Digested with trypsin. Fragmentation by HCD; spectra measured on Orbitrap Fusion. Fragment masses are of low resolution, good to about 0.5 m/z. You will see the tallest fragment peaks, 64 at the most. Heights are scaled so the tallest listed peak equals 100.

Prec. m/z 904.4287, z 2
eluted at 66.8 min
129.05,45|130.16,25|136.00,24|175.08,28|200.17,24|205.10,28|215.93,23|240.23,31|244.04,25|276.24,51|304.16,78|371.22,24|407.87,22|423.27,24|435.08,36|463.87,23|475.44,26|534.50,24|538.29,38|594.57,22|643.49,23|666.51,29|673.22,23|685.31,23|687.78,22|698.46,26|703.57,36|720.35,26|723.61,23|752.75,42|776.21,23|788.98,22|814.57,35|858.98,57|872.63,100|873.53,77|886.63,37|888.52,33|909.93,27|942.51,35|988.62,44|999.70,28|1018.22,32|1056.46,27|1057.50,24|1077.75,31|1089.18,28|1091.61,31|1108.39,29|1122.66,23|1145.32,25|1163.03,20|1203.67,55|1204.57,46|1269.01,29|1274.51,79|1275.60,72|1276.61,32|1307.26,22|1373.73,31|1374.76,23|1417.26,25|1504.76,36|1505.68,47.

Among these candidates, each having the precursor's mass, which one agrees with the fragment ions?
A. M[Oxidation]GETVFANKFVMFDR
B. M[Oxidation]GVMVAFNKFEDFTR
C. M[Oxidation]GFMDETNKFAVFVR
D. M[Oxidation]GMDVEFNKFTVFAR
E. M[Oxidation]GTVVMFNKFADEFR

Answer: B

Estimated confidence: 0.99
Fragment ions: 175.08 is y1, 205.10 is b2, 276.24 is y2, 304.16 is b3, 423.27 is y3, 435.08 is b4, 538.29 is y4, 814.57 is y6, 942.51 is y7, 1056.46 is y8, 1203.67 is y9, 1204.57 is y9+i, 1274.51 is y10, 1275.60 is y10+i, 1373.73 is y11, 1374.76 is y11+i, 1504.76 is y12